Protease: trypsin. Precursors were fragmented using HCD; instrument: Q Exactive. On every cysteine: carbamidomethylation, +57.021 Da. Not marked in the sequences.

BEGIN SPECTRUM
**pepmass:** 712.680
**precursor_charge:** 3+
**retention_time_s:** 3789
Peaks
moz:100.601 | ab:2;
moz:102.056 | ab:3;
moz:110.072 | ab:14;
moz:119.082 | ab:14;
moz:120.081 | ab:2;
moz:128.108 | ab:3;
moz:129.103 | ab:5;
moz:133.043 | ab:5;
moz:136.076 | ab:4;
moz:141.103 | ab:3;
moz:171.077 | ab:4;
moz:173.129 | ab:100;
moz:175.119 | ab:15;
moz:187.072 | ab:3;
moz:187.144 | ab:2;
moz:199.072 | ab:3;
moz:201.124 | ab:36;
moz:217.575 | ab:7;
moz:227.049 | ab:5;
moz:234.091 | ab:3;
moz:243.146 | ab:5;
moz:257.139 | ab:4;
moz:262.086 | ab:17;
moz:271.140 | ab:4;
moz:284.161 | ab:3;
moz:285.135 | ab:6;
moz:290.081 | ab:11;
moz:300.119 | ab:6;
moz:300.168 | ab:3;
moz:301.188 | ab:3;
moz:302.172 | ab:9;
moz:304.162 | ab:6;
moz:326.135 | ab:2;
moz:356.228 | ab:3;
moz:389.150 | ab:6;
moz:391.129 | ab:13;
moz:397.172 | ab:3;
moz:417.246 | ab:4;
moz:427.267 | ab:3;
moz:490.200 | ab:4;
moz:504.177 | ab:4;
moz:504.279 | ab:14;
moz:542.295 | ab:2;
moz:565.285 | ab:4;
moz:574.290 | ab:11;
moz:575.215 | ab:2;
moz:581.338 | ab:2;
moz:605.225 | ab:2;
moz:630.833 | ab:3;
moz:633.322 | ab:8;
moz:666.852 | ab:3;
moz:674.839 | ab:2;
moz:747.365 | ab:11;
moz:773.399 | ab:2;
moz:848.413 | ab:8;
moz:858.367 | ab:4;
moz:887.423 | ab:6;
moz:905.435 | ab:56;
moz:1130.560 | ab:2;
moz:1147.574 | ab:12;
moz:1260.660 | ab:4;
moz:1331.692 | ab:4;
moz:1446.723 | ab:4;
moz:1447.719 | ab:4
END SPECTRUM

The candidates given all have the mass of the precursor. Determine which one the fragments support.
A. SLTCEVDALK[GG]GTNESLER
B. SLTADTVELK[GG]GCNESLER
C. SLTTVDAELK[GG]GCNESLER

A.

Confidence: 99%
Fragment matches:
* 102.056 = immonium E
* 133.043 = immonium C(cam)
* 173.129 = a2
* 175.119 = y1
* 187.072 = internal-DA
* 201.124 = b2
* 234.091 = internal-TC-CO
* 262.086 = internal-TC
* 284.161 = b3-H2O
* 290.081 = internal-CE
* 300.168 = internal-K[GG]G
* 302.172 = b3
* 304.162 = y2
* 356.228 = internal-LK[GG]
* 389.150 = internal-CEV
* 391.129 = internal-TCE
* 417.246 = y3
* 427.267 = internal-ALK[GG]
* 490.200 = internal-TCEV
* 504.177 = internal-CEVD
* 504.279 = y4
* 542.295 = internal-DALK[GG]
* 565.285 = y9-H2O^2
* 574.290 = y9^2
* 630.833 = y10^2
* 633.322 = y5
* 747.365 = y6
* 773.399 = y13^2
* 848.413 = y7
* 858.367 = b8-H2O
* 887.423 = y8-H2O
* 905.435 = y8
* 1147.574 = y9
* 1260.660 = y10
* 1331.692 = y11
* 1446.723 = y12
* 1447.719 = y12 M+1